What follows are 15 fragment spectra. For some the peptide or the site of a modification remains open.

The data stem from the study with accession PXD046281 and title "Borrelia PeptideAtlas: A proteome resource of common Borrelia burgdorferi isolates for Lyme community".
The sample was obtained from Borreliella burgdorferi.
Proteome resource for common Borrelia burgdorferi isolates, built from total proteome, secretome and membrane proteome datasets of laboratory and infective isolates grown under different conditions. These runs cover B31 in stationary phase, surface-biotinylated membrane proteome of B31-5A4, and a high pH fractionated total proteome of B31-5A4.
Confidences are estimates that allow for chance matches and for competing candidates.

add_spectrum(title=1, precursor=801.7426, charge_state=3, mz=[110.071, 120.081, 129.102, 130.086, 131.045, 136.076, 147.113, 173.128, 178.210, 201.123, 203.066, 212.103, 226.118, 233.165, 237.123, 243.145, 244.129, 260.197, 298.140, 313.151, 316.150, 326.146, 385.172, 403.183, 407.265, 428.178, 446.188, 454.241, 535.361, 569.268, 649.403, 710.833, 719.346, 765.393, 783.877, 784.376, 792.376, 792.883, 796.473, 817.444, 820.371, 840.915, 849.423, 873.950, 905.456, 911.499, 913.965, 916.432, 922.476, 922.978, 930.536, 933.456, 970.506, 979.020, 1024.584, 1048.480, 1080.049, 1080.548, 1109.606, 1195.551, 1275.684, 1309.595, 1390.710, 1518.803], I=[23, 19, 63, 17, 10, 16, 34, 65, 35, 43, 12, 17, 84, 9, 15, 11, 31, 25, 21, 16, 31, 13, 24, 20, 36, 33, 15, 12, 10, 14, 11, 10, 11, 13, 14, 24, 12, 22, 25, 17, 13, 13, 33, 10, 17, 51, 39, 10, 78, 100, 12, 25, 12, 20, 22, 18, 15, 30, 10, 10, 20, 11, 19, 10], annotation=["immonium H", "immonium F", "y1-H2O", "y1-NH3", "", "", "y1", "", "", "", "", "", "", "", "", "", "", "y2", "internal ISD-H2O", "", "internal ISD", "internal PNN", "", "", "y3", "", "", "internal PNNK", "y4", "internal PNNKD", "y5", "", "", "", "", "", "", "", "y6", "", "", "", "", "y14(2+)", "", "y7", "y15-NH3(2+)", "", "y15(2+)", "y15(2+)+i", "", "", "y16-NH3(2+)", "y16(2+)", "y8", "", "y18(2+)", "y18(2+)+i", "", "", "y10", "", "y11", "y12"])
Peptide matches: {"(+42.01)-SISDLPNNKDNHIDFNKFLK selected as M+2": 0.98}
Modified residues: acetylation on the N-terminus
Calculated monoisotopic mass: 2400.2074 Da

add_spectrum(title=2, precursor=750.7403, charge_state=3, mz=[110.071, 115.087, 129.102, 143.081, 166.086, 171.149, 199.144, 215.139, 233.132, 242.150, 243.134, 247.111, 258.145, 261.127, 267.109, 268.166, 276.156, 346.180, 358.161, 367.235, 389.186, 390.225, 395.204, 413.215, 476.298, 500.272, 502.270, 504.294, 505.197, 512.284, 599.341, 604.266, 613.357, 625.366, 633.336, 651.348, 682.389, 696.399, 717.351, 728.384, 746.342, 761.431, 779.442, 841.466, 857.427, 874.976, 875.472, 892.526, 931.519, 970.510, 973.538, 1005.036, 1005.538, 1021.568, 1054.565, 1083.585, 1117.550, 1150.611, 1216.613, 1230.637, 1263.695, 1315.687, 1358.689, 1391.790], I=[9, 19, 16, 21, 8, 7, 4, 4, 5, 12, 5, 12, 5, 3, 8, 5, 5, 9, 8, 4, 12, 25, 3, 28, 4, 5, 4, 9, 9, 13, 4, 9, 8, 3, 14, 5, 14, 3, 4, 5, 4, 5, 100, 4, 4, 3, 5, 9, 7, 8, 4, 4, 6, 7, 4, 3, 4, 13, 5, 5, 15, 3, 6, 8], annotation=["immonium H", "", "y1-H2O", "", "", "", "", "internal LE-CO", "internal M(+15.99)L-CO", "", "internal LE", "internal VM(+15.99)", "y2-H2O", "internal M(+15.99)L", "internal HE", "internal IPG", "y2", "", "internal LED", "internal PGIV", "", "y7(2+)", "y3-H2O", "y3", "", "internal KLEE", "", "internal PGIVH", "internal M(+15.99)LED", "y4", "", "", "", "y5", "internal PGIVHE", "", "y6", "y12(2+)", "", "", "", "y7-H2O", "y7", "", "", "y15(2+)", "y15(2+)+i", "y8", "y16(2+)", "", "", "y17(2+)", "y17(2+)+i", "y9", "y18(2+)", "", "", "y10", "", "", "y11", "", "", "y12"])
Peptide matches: {"(+42.01)-VVM(+15.99)LEDIKLEEIPGIVHEK selected as M+1": 0.99}
Modified residues: acetylation on the N-terminus and oxidation on M3
Calculated monoisotopic mass: 2248.2025 Da

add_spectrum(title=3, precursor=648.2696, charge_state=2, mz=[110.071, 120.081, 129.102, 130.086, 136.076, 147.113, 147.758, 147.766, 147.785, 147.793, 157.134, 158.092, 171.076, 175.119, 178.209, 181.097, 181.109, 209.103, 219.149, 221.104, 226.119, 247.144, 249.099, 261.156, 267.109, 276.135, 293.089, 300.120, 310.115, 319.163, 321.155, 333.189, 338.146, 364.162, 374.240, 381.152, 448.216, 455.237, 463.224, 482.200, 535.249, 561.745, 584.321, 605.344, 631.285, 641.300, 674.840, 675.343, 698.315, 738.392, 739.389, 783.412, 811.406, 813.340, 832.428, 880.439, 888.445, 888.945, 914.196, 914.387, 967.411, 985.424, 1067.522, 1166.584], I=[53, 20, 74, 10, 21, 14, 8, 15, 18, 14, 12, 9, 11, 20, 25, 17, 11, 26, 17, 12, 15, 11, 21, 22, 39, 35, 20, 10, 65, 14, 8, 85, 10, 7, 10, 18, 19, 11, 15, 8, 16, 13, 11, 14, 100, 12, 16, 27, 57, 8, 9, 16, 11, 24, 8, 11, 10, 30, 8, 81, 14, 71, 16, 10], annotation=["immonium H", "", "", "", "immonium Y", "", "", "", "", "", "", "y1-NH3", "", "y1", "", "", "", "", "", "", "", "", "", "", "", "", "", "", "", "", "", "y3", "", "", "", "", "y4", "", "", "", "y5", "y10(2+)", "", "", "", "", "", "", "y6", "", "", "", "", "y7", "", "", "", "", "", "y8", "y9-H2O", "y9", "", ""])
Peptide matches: {"(+42.01)-EHATDYSN(+0.98)ASR selected as M+2": 0.90}
Modified residues: acetylation on the N-terminus and deamidation on N8
Calculated monoisotopic mass: 1292.5269 Da

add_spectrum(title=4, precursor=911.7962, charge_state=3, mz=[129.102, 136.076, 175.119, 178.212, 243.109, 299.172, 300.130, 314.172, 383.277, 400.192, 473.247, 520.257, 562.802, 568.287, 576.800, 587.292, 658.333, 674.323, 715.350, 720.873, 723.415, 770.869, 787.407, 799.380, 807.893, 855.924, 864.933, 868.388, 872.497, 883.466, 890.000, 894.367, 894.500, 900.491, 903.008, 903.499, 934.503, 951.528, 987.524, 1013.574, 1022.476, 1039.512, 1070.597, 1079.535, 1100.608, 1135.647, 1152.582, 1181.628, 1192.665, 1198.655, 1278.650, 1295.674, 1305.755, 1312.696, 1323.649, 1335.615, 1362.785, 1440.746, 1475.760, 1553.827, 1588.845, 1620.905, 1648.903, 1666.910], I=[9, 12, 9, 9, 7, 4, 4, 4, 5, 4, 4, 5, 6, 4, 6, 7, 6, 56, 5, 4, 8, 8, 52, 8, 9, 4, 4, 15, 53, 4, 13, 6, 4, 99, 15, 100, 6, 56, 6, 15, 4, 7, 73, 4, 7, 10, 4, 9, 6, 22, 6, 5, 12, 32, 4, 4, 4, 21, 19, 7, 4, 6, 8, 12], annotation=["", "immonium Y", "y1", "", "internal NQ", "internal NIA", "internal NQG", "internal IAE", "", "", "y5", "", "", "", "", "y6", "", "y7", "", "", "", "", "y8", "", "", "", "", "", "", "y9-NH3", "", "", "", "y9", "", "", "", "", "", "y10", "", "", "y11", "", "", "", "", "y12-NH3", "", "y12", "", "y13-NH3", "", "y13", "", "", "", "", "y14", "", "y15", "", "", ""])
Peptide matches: {"(+42.01)-M(+15.99)EAAEKNIAELYNQGILISNSGGPR": 0.90}
Modified residues: acetylation on the N-terminus and oxidation on M1
Calculated monoisotopic mass: 2732.3439 Da

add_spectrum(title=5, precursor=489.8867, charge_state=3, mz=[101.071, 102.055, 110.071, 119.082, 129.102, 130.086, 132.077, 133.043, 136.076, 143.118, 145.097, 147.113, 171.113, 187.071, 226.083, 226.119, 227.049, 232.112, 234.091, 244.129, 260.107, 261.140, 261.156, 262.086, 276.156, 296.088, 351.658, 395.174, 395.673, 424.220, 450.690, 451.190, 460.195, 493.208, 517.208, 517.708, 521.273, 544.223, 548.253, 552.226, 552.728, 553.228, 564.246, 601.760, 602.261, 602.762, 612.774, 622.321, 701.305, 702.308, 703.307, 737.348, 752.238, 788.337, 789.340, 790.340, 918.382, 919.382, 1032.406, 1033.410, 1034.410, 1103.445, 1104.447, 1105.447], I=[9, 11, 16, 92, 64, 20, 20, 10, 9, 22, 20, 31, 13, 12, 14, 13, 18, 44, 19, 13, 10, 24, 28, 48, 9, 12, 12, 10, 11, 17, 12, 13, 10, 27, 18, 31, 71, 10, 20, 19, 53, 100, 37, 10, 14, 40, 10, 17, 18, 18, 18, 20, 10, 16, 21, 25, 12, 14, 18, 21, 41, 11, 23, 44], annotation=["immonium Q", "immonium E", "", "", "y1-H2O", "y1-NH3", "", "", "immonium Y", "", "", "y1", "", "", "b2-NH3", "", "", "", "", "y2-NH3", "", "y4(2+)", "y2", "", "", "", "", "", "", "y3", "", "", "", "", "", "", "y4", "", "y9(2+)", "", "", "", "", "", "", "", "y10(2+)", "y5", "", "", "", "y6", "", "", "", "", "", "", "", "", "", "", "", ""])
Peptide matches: {"NQEN(+0.98)DKDTPYNK selected as M+1": 0.99}
Modified residues: deamidation on N4
Calculated monoisotopic mass: 1465.6321 Da

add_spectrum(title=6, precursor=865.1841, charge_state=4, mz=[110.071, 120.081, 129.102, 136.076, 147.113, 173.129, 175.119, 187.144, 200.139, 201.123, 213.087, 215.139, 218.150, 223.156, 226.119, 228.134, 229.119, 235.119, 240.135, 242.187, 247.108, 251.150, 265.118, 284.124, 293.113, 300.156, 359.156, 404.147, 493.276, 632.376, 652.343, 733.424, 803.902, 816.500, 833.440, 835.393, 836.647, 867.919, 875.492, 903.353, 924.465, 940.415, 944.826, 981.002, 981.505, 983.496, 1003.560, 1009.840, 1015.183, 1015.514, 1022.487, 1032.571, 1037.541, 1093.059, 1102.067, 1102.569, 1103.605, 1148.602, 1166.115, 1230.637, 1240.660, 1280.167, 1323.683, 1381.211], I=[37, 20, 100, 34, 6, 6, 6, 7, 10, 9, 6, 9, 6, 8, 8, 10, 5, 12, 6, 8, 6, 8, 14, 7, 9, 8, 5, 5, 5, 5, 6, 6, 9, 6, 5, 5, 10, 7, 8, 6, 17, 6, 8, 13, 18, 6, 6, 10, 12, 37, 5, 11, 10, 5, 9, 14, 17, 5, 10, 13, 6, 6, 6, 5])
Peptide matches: unassigned

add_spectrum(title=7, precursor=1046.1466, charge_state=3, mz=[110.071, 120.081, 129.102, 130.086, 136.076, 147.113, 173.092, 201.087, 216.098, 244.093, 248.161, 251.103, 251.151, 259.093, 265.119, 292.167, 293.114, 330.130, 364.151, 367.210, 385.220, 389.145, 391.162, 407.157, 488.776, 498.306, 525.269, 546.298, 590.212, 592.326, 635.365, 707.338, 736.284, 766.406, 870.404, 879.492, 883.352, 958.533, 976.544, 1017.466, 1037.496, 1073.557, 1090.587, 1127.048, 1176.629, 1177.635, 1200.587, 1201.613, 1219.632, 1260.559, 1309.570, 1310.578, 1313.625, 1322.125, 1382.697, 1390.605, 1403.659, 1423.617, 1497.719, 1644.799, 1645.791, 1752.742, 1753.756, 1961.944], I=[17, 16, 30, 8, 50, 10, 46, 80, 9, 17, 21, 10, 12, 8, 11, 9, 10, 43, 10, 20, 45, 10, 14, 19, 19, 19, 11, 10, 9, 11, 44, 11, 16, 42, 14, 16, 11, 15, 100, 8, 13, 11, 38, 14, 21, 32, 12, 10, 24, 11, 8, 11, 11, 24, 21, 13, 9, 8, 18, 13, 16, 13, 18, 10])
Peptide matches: no confident match

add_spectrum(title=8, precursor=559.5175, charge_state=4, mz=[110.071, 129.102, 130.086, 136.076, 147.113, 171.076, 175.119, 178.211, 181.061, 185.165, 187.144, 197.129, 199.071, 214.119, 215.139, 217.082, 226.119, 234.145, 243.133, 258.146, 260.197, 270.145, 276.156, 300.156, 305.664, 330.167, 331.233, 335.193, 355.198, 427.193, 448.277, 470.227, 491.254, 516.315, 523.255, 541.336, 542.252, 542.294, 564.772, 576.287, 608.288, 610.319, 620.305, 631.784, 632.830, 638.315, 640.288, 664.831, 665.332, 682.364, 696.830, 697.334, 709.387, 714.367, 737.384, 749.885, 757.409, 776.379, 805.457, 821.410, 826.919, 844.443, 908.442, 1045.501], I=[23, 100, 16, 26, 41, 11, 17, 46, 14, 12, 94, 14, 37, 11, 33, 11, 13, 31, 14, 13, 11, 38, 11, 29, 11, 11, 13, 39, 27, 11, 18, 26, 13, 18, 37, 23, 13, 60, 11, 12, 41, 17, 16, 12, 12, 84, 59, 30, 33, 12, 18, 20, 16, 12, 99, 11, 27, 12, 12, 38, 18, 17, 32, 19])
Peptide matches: no confident match

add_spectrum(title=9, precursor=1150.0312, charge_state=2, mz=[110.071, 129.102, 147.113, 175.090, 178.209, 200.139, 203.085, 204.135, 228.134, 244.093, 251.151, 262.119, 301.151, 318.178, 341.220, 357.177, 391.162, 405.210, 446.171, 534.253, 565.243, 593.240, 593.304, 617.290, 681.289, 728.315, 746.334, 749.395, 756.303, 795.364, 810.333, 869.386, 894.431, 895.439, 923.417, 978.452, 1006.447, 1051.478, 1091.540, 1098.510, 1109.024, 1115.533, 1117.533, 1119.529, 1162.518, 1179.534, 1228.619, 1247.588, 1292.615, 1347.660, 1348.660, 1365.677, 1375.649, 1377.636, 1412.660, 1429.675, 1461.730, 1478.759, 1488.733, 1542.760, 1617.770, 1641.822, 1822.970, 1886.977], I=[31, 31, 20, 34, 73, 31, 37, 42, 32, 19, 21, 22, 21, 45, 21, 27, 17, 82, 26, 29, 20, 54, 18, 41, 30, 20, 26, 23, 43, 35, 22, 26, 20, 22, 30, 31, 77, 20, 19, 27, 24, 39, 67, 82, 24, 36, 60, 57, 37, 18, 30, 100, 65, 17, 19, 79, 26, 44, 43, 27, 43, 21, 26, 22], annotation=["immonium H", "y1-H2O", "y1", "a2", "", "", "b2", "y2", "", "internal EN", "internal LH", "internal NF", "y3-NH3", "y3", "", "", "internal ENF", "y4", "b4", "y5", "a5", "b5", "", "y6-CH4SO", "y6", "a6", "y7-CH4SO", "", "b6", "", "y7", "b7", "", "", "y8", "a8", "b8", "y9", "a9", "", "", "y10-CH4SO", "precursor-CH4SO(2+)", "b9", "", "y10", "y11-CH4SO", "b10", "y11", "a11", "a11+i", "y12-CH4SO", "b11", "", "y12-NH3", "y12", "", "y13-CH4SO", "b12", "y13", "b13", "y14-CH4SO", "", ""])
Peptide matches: {"AMENFYLHLQQLEM(+15.99)ESNGK selected as M+1": 0.99}
Modified residues: oxidation on M14
Calculated monoisotopic mass: 2297.0457 Da

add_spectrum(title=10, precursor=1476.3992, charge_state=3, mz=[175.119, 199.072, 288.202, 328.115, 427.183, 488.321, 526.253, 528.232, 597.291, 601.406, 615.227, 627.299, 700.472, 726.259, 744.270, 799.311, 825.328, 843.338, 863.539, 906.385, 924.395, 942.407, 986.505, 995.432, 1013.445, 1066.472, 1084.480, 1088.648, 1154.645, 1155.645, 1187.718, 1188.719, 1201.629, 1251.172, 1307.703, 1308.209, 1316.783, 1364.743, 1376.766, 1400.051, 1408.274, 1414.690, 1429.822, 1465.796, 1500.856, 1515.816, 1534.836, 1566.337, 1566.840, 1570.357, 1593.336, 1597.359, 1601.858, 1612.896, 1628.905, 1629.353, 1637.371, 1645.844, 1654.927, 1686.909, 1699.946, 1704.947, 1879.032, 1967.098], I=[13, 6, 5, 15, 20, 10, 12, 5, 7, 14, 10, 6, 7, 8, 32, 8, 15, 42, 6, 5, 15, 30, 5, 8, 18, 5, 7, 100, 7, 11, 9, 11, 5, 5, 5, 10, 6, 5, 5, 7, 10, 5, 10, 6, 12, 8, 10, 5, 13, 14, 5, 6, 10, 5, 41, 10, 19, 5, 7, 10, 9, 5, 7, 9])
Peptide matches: not identified

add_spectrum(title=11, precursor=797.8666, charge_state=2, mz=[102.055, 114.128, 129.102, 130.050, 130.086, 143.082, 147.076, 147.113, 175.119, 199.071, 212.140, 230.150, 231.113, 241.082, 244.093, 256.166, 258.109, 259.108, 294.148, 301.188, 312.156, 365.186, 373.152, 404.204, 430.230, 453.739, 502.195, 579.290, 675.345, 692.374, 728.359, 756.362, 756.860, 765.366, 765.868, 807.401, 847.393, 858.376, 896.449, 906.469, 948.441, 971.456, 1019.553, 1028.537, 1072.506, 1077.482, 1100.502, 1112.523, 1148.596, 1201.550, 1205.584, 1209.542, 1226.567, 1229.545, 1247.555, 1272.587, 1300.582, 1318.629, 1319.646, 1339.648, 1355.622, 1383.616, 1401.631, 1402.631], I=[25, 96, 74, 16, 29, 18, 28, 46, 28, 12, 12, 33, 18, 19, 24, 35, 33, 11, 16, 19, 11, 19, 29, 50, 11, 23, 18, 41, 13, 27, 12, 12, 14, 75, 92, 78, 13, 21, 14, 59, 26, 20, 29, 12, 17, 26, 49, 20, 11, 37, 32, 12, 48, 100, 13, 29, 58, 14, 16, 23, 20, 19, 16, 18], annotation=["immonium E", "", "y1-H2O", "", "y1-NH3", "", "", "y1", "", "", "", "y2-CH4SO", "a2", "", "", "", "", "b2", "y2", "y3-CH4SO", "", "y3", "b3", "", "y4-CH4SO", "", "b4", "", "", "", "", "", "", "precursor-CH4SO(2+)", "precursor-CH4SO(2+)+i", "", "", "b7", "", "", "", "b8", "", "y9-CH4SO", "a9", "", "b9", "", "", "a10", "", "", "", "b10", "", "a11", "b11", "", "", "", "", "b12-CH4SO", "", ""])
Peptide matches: {"(-18.01)-EFNEAERLEEAM(+15.99)K selected as M+1": 0.99}
Modified residues: cyclisation to pyroglutamate on the N-terminus and oxidation on M12
Calculated monoisotopic mass: 1592.7141 Da

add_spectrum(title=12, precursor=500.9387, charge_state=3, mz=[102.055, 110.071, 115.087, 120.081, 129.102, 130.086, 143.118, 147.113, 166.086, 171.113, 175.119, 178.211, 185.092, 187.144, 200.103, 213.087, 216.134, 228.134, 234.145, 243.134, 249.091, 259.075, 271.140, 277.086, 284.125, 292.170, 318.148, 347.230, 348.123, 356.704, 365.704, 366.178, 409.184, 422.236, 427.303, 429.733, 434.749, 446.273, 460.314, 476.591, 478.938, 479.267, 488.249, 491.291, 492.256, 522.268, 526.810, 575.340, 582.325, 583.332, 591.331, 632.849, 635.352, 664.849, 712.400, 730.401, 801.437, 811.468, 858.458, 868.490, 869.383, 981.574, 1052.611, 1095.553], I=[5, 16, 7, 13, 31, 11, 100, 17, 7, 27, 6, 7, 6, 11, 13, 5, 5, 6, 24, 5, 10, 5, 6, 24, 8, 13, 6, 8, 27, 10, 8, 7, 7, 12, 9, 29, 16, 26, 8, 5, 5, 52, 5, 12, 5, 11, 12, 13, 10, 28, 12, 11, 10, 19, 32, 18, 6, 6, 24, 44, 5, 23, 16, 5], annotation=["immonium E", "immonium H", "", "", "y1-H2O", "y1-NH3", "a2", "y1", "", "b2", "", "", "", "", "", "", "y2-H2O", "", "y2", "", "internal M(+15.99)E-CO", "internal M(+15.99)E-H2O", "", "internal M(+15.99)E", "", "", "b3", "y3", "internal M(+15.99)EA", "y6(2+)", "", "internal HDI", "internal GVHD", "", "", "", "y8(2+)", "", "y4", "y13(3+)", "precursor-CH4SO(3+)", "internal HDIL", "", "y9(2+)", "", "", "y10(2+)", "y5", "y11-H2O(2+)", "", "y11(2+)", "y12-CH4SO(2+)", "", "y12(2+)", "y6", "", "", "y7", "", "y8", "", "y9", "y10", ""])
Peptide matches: {"AVM(+15.99)EALGVHDILSK selected as M+2": 0.99}
Modified residues: oxidation on M3
Calculated monoisotopic mass: 1497.7861 Da

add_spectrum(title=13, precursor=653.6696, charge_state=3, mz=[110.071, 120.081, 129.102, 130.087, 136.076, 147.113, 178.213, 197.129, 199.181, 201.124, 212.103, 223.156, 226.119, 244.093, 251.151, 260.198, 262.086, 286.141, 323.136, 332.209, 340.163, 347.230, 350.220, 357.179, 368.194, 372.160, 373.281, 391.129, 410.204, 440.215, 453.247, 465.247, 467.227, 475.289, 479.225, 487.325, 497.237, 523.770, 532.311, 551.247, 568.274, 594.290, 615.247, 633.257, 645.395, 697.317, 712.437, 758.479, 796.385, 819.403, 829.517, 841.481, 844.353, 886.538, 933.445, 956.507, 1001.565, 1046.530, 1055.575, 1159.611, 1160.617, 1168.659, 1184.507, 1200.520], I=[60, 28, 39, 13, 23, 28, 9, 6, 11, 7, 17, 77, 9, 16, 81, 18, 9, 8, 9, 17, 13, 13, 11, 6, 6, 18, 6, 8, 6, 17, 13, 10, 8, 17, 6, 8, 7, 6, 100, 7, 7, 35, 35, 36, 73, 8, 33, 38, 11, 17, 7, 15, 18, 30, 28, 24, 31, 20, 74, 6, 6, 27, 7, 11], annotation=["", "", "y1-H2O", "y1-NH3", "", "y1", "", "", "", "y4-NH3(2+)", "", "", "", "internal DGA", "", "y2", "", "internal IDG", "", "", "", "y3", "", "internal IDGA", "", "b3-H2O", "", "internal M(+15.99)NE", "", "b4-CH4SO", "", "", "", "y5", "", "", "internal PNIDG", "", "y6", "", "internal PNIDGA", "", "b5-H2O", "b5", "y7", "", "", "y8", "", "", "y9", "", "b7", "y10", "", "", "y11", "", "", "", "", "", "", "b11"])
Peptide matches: {"ELM(+15.99)NEPNIDGALIGGASLK selected as M+1": 0.99}
Modified residues: oxidation on M3
Calculated monoisotopic mass: 1956.9826 Da

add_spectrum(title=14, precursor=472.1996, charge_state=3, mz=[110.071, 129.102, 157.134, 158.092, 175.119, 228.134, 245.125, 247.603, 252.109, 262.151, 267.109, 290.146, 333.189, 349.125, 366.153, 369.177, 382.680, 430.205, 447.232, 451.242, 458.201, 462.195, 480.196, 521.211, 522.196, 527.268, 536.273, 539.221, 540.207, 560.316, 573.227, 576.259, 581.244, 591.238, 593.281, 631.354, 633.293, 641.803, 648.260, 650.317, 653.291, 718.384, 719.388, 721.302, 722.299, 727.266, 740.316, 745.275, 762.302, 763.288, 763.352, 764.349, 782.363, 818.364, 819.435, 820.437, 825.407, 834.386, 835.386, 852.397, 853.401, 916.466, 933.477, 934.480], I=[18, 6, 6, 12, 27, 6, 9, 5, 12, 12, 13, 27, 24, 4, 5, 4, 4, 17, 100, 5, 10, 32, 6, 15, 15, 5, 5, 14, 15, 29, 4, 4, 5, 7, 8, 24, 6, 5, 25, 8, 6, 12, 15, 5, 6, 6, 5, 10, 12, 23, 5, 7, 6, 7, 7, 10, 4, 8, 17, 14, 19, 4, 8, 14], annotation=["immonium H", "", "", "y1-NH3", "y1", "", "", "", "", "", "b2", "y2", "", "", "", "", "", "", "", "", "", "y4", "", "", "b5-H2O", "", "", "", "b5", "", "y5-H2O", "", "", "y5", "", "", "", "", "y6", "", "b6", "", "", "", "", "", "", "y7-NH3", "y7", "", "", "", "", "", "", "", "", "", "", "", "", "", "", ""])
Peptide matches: {"HEN(+0.98)GTINGEGDDR": 0.80, "HENGTIN(+0.98)GEGDDR": 0.15}
Too few site-determining ions to place the modification firmly.

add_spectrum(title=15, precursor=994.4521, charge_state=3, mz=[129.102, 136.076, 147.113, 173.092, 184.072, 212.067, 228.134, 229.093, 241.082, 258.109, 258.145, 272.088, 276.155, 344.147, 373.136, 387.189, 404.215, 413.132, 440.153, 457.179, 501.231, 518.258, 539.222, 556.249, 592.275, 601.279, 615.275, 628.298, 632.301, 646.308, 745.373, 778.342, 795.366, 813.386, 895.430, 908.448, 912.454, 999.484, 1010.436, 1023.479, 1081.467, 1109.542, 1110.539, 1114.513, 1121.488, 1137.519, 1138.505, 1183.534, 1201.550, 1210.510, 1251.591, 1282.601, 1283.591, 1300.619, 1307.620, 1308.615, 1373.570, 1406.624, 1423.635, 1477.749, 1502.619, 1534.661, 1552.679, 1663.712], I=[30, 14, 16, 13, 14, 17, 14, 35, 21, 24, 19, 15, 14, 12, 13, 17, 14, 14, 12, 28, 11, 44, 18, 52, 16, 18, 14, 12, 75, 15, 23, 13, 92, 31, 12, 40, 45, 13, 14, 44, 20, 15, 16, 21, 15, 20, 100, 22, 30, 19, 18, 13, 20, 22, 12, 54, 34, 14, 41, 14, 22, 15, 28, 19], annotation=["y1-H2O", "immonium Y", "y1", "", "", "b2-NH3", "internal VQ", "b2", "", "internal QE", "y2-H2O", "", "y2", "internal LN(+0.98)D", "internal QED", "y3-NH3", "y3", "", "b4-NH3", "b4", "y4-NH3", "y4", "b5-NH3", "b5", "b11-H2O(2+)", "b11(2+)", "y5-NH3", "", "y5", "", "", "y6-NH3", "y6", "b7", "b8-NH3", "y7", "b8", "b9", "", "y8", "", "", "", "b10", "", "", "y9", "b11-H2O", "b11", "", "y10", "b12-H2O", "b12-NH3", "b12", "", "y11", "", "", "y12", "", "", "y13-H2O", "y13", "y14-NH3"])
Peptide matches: {"NNNNVKEVSDSVQEDGLN(+0.98)DLYNNQEK selected as M+1": 0.99}
Modified residues: deamidation on N18
Calculated monoisotopic mass: 2979.3330 Da